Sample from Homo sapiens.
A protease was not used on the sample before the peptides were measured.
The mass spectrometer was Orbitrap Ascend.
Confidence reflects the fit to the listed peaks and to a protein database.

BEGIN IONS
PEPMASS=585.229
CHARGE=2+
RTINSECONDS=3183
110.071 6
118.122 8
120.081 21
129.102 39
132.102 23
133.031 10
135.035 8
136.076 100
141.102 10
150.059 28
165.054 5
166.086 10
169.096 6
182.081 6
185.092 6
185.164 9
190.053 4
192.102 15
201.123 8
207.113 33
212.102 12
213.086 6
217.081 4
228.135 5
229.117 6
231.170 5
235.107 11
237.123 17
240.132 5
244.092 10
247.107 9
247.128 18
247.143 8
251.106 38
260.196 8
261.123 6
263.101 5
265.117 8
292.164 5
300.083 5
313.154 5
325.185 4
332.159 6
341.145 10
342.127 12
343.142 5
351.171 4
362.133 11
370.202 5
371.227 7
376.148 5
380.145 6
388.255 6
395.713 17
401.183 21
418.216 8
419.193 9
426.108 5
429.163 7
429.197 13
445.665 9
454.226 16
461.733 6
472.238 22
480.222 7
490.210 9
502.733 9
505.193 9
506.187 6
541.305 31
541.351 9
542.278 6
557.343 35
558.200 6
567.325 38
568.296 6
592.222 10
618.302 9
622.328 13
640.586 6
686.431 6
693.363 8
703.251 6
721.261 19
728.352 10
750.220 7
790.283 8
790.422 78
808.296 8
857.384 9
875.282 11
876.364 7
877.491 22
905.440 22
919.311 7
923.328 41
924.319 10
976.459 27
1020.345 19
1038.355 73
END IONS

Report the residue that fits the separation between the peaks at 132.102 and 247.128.
Gap: 115.026 | Match: aspartate (D) | Residue mass: 115.027

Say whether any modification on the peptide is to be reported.
Modifications to report: none.

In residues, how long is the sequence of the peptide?
It has 10 residues.

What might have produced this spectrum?
1) YPDESESDDL [high, 95%]

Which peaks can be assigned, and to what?
y1+ (132.102); y2+ (247.128); b2+ (261.123); b3+ (376.148); b4+ (505.193); b5+ (592.222); b6+ (721.261); b7+ (808.296); b8+ (923.328); b9+ (1038.355); y2-H2O+ (229.117); b6-H2O+ (703.251); b7-H2O+ (790.283); b9-H2O+ (1020.345); int(PDE) (342.127); int(PDES) (429.163); int(PDESE) (558.200); immonium Y (136.076)

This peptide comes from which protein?
Collagen alpha-1(XII) chain (COL12A1, Q99715), residues 1728 to 1737.

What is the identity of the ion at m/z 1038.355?
At m/z 1038.355: b9+, corresponding to the first 9 residues (YPDESESDD), charge 1+.

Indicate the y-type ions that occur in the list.
y1 and y2.